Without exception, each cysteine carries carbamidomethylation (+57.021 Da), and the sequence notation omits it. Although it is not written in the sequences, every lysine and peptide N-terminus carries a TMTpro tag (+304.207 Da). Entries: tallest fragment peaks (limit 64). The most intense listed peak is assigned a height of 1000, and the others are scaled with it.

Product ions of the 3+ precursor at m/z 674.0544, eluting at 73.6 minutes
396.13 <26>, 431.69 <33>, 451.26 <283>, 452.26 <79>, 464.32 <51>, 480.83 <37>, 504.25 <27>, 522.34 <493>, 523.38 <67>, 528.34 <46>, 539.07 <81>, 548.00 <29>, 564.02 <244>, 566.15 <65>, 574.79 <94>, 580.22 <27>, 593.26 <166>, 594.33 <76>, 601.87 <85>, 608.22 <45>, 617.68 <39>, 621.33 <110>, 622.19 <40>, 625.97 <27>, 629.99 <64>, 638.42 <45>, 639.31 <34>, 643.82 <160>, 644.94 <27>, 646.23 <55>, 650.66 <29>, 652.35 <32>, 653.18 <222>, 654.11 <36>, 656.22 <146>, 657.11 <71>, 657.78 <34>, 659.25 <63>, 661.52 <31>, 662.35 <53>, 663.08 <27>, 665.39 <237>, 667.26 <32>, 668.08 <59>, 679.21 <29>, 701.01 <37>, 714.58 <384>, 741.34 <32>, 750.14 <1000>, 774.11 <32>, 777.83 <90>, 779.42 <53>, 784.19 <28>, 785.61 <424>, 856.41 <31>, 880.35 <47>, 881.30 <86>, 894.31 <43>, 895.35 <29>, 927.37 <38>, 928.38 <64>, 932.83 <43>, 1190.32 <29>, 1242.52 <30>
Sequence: INNPLAQADWAAK
Chance of being right: 99%
Molecular formula: C79[13C]14H148N20[15N]4O25
Calculated monoisotopic mass: 2019.1399 Da
Matched intensity: 57%
Backbone bonds with an ion: 8 of 12
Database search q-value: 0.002
Protein: Myosin-9 (MYH9, P35579)
Position in protein: 17-29
Taxon: Homo sapiens
Termini: one end was not made by the enzyme
Peak identities: 451.26: y1; 452.26: y1 iso1; 522.34: y2; 523.38: y2 iso1; 564.02: b8^2+; 593.26: y3; 594.33: y3 iso1; 621.33: b9^2+; 646.23: b3; 714.58: b10^2+; 750.14: b11^2+; 779.42: y4; 785.61: b12^2+; 856.41: b5; 894.31: y5; 895.35: y5 iso1; 927.37: b6

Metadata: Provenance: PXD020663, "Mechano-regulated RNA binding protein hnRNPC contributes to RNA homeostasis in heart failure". Sample from Homo sapiens. For digestion, trypsin was used. Acquisition details: instrument Orbitrap Fusion Lumos, fragmentation CID. Expect fragment mass errors of up to 0.5 m/z.